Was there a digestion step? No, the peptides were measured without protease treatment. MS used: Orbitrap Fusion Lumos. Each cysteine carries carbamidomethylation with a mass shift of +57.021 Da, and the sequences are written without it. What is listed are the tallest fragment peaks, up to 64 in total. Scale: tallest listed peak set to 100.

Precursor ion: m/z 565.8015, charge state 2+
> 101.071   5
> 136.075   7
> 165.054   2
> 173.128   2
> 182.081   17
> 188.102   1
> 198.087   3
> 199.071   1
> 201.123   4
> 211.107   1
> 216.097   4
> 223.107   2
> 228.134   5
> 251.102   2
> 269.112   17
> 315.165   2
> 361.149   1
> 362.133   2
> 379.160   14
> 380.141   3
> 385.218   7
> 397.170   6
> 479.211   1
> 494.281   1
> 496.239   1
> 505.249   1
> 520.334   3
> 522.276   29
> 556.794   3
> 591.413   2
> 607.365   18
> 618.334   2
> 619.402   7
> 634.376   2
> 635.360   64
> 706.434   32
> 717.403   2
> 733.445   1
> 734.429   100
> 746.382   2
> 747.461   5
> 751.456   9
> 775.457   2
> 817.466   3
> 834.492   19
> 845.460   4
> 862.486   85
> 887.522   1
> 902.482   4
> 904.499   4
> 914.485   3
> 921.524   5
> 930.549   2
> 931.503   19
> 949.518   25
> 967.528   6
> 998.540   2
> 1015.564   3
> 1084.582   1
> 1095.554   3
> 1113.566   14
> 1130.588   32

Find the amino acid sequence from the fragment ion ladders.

Precursor m/z 565.8015 at 2+ works out to 1129.588 Da neutral mass.

y series, read from the C-terminus, beginning at water plus a proton (19.018):
y1 182.081: +163.063 = Y
y2 269.112: +87.031 = S
y3 397.170: +128.058 = Q
y4 496.239: +99.069 = V
y6 746.382: +250.143 = perhaps H + L/I (order unknown)
y7 902.482: +156.100 = R
y8 1015.564: +113.082 = L/I
Beyond the last y ion, up to the whole peptide (MH+): 115.03 = D

b ions, from the N-terminus, starting at a proton (1.007):
b? 385.218: +384.211 = an unassigned stretch
b? 522.276: +137.058 = H
b? 635.360: +113.084 = L/I
b? 734.429: +99.069 = V
b? 862.486: +128.057 = Q
b? 949.518: +87.032 = S
Beyond the last b ion, up to the whole peptide (MH+, less water): 163.07 = Y

DLRHLVQSY is the matched peptide, and its calculated mass is 1129.588 Da. The mass differences alone cannot distinguish L from I.

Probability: 0.99
Annotated peaks: 734.43 [b6], 862.49 [b7], 635.36 [b5], 1130.59 [prec], 706.43 [a6], 522.28 [b4], 949.52 [b8], 931.50 [b8-H2O], 834.49 [a7], 607.37 [a5], 182.08 [y1], 269.11 [y2], 379.16 [y3-H2O], 385.22 [b3], 136.08 [imm Y], 397.17 [y3], 921.52 [a8], 228.13 [internal VQ], 101.07 [imm Q], 201.12 [a2], 216.10 [internal QS], 845.46 [b7-NH3], 902.48 [y7], 1015.56 [y8], 380.14 [y3-NH3], 556.79 [prec-H2O²⁺], 520.33 [internal LRHL], 198.09 [internal QS-H2O], 717.40 [b6-NH3], 746.38 [y6], 251.10 [y2-H2O], 998.54 [y8-NH3], 618.33 [b5-NH3], 315.17 [internal VQS], 479.21 [y4-NH3], 494.28 [a4], 211.11 [b2-H2O], 505.25 [b4-NH3], 188.10 [internal QS-CO], 496.24 [y4]